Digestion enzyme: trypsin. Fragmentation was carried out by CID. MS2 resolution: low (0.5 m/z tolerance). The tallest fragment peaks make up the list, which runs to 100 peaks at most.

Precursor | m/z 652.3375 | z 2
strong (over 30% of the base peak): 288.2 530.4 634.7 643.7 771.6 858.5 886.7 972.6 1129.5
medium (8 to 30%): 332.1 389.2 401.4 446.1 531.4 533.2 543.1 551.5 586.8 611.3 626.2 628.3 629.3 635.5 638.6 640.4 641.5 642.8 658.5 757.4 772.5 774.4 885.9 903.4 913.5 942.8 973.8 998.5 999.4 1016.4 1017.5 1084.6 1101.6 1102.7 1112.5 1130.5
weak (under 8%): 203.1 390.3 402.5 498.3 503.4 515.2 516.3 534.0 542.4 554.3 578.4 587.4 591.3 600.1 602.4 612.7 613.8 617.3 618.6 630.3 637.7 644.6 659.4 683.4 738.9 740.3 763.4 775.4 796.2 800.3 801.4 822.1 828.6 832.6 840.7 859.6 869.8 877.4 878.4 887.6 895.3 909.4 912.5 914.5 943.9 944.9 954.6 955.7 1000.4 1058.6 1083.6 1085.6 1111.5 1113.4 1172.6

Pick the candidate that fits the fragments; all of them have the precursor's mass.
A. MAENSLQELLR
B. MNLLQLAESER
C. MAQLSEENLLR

Candidate A, MAENSLQELLR. Matching the b and y ions to the spectrum gives 19 for A, 9 for B and 14 for C.

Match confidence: near certain, 99%
Labelled peaks: b2+ at 203.1; y2+ at 288.2; b3+ at 332.1; y3+ at 401.4; y3+ isotope at 402.5; b4+ at 446.1; b5-H2O+ at 515.2; y4+ at 530.4; y4+ isotope at 531.4; b5+ at 533.2; y9++ at 551.5; y10++ at 586.8; b6-H2O+ at 628.3; b6-NH3+ at 629.3; b6-NH3+ isotope at 630.3; y5-H2O+ at 640.4; precursor-H2O++ at 643.7; y5+ at 658.5; y5+ isotope at 659.4; b7-NH3+ at 757.4; y6+ at 771.6; y6+ isotope at 772.5; b7+ at 774.4; b7+ isotope at 775.4; y7+ at 858.5; y7+ isotope at 859.6; b8+ at 903.4; y8-H2O+ at 954.6; y8+ at 972.6; y8+ isotope at 973.8; b9-H2O+ at 998.5; b9+ at 1016.4; b9+ isotope at 1017.5; y9-H2O+ at 1083.6; y9-NH3+ at 1084.6; y9-NH3+ isotope at 1085.6; y9+ at 1101.6; y9+ isotope at 1102.7; b10-H2O+ at 1111.5; b10-NH3+ at 1112.5; b10-NH3+ isotope at 1113.4; b10+ at 1129.5; b10+ isotope at 1130.5; y10+ at 1172.6